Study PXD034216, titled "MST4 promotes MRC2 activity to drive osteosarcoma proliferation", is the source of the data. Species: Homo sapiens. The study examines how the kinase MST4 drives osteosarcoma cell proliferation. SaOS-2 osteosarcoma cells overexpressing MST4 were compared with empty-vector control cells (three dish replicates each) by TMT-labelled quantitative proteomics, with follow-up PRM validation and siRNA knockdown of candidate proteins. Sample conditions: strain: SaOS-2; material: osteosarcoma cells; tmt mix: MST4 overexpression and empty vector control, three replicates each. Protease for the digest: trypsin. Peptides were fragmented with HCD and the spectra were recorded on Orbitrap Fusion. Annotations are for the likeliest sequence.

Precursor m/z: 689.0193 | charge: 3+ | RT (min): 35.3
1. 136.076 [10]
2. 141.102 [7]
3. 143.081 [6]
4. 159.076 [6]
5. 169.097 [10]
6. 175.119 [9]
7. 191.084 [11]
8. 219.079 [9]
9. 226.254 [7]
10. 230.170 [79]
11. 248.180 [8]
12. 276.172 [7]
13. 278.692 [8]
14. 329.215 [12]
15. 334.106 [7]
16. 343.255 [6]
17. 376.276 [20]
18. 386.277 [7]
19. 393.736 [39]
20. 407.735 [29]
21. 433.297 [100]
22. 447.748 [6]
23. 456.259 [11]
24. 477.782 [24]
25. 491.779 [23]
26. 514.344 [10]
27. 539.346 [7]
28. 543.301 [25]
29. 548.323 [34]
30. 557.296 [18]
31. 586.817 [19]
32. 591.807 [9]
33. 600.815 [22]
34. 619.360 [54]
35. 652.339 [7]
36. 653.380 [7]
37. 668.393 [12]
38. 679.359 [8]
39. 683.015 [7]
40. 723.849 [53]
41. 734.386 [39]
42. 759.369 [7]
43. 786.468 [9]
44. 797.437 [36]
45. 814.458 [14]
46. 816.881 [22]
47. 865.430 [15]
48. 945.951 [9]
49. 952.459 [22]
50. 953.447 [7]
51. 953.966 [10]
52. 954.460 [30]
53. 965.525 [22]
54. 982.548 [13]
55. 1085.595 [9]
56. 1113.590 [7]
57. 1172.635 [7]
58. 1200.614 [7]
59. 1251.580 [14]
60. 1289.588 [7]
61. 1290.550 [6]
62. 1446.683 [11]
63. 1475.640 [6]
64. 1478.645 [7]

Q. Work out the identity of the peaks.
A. {"141.102": "int(PA-CO)", "169.097": "int(PA)", "191.084": "int(MS-CO)", "219.079": "int(MS)", "230.170": "cleaved tag", "278.692": "b3^2", "334.106": "int(SMD)", "343.255": "b1", "376.276": "y1", "407.735": "b5^2", "433.297": "y2", "447.748": "b6-NH3^2", "456.259": "b6^2", "491.779": "b7^2", "539.346": "b3-NH3", "548.323": "y3", "557.296": "b8^2", "591.807": "b9-H2O^2", "600.815": "b9^2", "619.360": "y4", "668.393": "b4-NH3", "683.015": "parent-H2O^3", "723.849": "b11^2", "734.386": "y5", "759.369": "b12^2", "786.468": "a5", "797.437": "b5-NH3", "814.458": "b5", "816.881": "b13^2", "865.430": "y6", "952.459": "y7", "965.525": "b7-NH3", "982.548": "b7", "1085.595": "a8", "1113.590": "b8", "1172.635": "a9", "1200.614": "b9", "1251.580": "y10", "1446.683": "b11"}

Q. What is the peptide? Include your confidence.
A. [TMT6plex]-LGREEPAMSMDAN[Deamidated]GK[TMT6plex] (99%)